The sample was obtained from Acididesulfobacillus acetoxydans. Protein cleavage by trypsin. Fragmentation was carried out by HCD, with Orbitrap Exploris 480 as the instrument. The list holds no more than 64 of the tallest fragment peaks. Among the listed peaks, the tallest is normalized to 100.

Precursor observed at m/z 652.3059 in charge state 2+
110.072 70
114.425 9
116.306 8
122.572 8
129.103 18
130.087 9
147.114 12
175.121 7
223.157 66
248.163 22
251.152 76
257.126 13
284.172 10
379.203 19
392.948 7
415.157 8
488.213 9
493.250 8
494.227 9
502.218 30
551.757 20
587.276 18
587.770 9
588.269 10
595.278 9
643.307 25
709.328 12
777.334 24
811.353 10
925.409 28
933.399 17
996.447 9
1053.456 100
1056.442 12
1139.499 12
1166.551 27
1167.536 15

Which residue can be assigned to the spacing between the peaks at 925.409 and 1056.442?
The two peaks differ by 131.033; this matches methionine (M), residue mass 131.040.

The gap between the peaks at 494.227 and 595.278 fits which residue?
Subtraction gives 101.051, which matches the residue mass of threonine (T) (101.048).

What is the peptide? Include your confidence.
HLGNASETDMTK
Posterior probability: 99%
Also possible: -

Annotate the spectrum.
147.114 [y1], 248.163 [y2], 379.203 [y3], 494.227 [y4], 595.278 [y5], 811.353 [y7], 996.447 [y9], 1053.456 [y10], 1166.551 [y11], 251.152 [b2], 493.250 [b5], 709.328 [b7], 925.409 [b9], 1056.442 [b10], 129.103 [y1-H2O], 130.087 [y1-NH3], 1139.499 [b11-H2O], 223.157 [a2], 643.307 [parent-H2O++], 110.072 [imm H]

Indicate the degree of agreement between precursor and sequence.
We calculate m/z 652.3010, so the error is +7.5 ppm.

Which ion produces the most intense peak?
mz=1053.456; ion=y10; description=the last 10 residues (GNASETDMTK), charge 1+